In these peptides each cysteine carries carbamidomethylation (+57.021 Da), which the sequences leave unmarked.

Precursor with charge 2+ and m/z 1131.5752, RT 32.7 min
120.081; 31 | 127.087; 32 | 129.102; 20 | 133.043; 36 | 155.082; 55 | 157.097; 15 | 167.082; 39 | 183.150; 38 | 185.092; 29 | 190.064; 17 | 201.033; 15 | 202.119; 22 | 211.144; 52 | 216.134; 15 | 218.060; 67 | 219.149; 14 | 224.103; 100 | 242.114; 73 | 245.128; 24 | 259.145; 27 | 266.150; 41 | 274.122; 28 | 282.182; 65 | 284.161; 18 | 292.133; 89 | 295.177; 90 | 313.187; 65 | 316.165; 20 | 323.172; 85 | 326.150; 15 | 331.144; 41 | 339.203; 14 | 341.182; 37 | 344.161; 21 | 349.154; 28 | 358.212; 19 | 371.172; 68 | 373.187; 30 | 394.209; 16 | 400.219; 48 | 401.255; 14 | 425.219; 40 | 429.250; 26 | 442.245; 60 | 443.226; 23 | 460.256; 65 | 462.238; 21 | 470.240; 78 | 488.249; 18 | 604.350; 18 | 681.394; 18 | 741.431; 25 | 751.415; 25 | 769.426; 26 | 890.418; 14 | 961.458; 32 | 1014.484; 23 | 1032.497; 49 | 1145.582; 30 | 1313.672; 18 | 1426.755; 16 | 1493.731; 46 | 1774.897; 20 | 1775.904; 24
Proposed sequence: GPSVFPLAPSSKSTSGGTAALGCL
Certainty: highly likely
Error: -0.1 ppm
Matched intensity: 55%
Neutral mass: 2261.136 Da
Peak identities:
- immonium F, 120.08
- a_2, 127.09
- immonium C(cam), 133.04
- b_2, 155.08
- b_3-H2O, 224.10
- b_3, 242.11
- internal PSV-H2O, 266.15
- y_2-H2O, 274.12
- internal PLA, 282.18
- internal PSV, 284.16
- y_2, 292.13
- a_4, 313.19
- b_4-H2O, 323.17
- y_3-H2O, 331.14
- b_4, 341.18
- y_3, 349.15
- internal FPL, 358.21
- internal PSSK, 400.22
- internal FPLA, 429.25
- a_5, 460.26
- y_4, 462.24
- b_5-H2O, 470.24
- b_5, 488.25
- a_8, 741.43
- b_8-H2O, 751.42
- b_8, 769.43
- y_16, 1493.73
- y_19, 1774.90
- y_19 13C, 1775.90

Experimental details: Organism: Homo sapiens. Sample details: strain: EBV-transformed B-lymphoblastoid cell line; material: cells; medium: RPMI with 10% fetal calf serum; extract: HLA-DQ bound peptides, anti-DQ affinity purification and acid elution; method: nano-LC C18, Q Exactive data-dependent acquisition, positive mode. The fragmentation method was HCD.